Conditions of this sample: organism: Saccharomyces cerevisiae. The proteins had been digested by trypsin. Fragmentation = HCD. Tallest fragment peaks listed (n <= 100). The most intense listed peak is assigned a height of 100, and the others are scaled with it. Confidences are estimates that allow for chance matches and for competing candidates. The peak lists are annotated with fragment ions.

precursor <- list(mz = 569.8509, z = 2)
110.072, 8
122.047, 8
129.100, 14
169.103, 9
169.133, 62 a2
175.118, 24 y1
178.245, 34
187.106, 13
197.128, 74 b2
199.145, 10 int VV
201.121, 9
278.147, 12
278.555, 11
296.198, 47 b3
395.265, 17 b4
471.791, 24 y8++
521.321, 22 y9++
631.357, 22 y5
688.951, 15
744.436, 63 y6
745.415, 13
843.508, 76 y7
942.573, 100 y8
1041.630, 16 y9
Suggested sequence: PVVVINKVDR
Estimated probability: 99%
Formula: C51H91N15O14
Theoretical neutral mass: 1137.6870 Da
Precursor error: +0.2 ppm
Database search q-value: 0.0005
Neutral mass: 1137.687 Da
Order not shown by the fragments: N6-D9